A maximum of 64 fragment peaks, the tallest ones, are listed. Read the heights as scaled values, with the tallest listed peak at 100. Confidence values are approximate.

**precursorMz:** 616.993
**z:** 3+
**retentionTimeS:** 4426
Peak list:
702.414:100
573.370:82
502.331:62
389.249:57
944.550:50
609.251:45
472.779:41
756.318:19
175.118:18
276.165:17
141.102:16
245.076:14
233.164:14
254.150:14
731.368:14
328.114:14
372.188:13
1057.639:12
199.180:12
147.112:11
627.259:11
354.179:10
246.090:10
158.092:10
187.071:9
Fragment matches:
| m/z | ion |
|---|---|
| 175.118 | y1 |
| 276.165 | y2 |
| 389.249 | y3 |
| 502.331 | y4 |
| 573.370 | y5 |
| 702.414 | y6 |
| 944.550 | y7 |
| 472.779 | y7++ |
| 1057.639 | y8 |
| 187.071 | b2 |
| 158.092 | y1-NH3 |
| 627.259 | b6-H2O |
| 245.076 | internal-DE |
| 354.179 | internal-K[GG]E-H2O |
| 372.188 | internal-K[GG]E |
Suggested sequence: EGIDETFIK[GG]EAILTR
Confidence: very strong
Chemical formula: C81H133N21O28
Bond coverage: 9 of 14
Source protein: HEAT repeat-containing protein 1 (Heatr1, G3X9B1)
Position in protein: 511-525
Precursor neutral mass: 1847.957 Da

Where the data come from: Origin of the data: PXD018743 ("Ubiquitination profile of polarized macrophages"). Species sampled: Mus musculus. The sample: material: macrophages; treatment: vehicle (PBS); extract: K-ε-GG ubiquitin remnant peptide enrichment. Protease used: trypsin. Instrument and fragmentation method: Q Exactive, HCD.